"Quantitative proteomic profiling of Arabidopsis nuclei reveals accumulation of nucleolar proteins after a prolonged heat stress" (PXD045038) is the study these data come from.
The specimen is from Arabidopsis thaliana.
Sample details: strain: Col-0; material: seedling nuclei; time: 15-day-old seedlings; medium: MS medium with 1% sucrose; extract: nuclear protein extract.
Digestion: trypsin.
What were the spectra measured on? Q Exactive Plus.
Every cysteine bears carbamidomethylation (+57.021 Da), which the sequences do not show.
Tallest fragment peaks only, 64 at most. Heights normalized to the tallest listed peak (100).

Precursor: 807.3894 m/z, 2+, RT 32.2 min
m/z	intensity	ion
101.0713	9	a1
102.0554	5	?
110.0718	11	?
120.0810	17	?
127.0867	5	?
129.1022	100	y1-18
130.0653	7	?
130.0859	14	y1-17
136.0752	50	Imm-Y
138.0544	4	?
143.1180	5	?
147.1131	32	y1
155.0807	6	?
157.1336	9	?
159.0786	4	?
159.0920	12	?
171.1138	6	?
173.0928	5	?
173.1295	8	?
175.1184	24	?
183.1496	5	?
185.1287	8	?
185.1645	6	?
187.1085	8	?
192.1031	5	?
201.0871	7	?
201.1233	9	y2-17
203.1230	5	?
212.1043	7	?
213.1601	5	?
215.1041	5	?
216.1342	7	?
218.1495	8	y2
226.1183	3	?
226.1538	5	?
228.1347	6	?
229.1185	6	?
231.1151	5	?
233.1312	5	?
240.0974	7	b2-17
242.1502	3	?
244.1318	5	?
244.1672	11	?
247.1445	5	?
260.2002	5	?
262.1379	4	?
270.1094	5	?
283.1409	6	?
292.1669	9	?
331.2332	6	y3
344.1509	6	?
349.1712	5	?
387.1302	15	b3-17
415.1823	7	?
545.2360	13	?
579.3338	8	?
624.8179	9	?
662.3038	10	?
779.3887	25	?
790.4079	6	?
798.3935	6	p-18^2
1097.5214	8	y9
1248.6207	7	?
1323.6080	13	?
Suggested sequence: QQM[Oxidation]IDCYVQTLAK (90%)
Molecular formula: C68H112N18O23S2
Calculated mass: 1612.7589 Da
Intensity explained: 41%
Bond coverage: 4 of 12
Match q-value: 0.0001
Precursor neutral mass: 1612.764 Da
Order not fixed by the main ion series: Q1-I4, D5-T10